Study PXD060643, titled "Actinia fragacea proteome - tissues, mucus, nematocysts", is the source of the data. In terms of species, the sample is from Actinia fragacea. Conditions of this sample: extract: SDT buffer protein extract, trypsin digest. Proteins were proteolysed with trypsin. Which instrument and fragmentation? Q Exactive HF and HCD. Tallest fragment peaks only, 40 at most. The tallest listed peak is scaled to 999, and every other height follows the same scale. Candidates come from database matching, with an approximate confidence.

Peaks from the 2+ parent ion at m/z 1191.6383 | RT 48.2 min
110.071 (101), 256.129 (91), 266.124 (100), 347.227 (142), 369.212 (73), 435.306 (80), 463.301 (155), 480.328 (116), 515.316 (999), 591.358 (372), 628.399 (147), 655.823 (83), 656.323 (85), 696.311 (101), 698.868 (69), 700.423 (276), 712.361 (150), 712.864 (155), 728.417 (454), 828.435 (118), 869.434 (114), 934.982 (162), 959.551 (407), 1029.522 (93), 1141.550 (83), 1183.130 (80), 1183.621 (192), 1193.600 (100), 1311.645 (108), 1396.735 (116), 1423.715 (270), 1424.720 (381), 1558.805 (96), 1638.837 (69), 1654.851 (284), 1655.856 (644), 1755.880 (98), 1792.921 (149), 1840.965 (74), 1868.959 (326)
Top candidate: VILHQHPPC[Carbamidomethyl]NNIPSFLPASLK
Assignment confidence: 0.90
Molecular formula: C109H172N30O28S
Error: -2.4 ppm
Cleavages seen: 8 of 20
Observed mass: 2381.262 Da
Order not fixed by the main ion series: V1-H4, P7-N11, P13-F15, P17-A18, S19-K21
Marked peaks:
| m/z | ion |
|---|---|
| 110.071 | immonium H |
| 256.129 | int(PAS) |
| 266.124 | int(HQ) |
| 347.227 | y3 |
| 369.212 | int(LPAS) |
| 435.306 | a4 |
| 463.301 | b4 |
| 515.316 | y5 |
| 591.358 | b5 |
| 628.399 | y6 |
| 655.823 | b11(2+) |
| 656.323 | b11(2+) M+1 |
| 696.311 | int(PPC[Carbamidomethyl]NNI) |
| 700.423 | a6 |
| 712.361 | b12(2+) |
| 712.864 | b12(2+) M+1 |
| 728.417 | b6 |
| 869.434 | b15-17(2+) |
| 959.551 | y9 |
| 1183.130 | precursor-17(2+) |
| 1183.621 | precursor-17(2+) M+1 |
| 1423.715 | b12 |
| 1424.720 | b12 M+1 |
| 1654.851 | y15 |